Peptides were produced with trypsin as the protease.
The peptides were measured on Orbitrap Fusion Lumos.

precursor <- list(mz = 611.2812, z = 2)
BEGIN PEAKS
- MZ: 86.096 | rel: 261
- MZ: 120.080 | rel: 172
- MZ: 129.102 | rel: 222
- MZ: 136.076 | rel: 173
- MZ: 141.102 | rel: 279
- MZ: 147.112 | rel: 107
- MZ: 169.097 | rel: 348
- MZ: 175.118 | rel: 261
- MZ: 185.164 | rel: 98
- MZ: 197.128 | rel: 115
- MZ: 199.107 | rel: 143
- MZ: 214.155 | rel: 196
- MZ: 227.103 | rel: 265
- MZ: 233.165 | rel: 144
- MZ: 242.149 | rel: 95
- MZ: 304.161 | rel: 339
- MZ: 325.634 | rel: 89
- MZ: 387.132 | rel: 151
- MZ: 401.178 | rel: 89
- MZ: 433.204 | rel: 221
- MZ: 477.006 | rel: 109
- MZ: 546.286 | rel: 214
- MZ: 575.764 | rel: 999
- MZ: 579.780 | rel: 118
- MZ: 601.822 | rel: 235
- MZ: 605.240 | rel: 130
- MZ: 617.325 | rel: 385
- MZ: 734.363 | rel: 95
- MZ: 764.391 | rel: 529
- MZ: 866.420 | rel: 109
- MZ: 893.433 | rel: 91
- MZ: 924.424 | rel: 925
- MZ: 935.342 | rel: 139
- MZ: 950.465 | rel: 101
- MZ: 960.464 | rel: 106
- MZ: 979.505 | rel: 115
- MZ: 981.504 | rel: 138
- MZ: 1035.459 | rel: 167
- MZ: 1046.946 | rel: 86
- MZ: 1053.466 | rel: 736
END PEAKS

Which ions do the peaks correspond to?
{"y9++": 575.76, "y7+": 924.42, "y8+": 1053.47, "y6+": 764.39, "y5+": 617.33, "b2+": 169.10, "y2+": 304.16, "a2+": 141.10, "internal PE": 227.10, "imm. L/I": 86.10, "y1+": 175.12, "y3+": 433.20, "y4+": 546.29, "imm. F": 120.08, "y8-H2O+": 1035.46, "internal PEC(+57.02)": 387.13, "internal PE-CO": 199.11, "b5+": 605.24}

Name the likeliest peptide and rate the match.
APEC(+57.02)FAIEER
Posterior probability: 99%

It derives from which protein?
NADP-dependent malic enzyme (CTM46_09870, A0A2D3LMK7), residues 140 to 149 (not unique: other genes encoding it, 13).

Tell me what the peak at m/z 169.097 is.
The peak at m/z 169.097 belongs to b2+, i.e. the first 2 residues (AP), charge 1+.

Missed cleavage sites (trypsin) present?
None present.

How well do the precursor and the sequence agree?
Error in ppm: -1.4 (calculated m/z 611.2821).